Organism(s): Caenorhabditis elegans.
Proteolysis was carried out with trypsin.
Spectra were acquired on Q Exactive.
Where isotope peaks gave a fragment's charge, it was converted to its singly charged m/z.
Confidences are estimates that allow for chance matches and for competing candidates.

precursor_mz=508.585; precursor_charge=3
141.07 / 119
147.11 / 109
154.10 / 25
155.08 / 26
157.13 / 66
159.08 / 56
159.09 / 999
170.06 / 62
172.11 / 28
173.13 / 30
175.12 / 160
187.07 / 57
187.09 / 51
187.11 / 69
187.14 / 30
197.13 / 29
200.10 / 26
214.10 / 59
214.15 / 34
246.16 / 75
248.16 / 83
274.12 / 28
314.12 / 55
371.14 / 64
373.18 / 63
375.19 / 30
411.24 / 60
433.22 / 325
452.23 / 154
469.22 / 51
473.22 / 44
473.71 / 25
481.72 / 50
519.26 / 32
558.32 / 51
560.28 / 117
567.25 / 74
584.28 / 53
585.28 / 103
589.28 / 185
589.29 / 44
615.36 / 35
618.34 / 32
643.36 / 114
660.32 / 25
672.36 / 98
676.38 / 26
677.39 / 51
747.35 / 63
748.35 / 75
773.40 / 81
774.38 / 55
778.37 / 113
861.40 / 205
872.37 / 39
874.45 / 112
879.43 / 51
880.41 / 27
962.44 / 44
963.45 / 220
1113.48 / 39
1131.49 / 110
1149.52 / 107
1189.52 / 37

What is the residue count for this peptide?
The peptide is 13 residues long.

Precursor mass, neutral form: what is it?
The calculation (m/z − 1.00728) × 3 returns 1522.733 Da.

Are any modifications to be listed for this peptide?
The answer is no.

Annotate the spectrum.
[(175.12, "y1"), (411.24, "y3"), (558.32, "y4"), (672.36, "y5"), (773.40, "y6"), (874.45, "y7"), (519.26, "y8++"), (200.10, "b2"), (1113.48, "b10"), (560.28, "y9-NH3++"), (314.12, "b3-NH3"), (371.14, "b4-NH3"), (469.22, "b5-H2O"), (172.11, "a2")]

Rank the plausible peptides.
QAMGVYTTNFHVR (confidence 99%)

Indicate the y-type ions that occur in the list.
y1, y3, y4, y5, y6, y7 and y8.

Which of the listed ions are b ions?
b2 and b10.

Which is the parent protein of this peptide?
DNA-directed RNA polymerase II subunit RPB2 (rpb-2, Q10578), residues 737 to 749.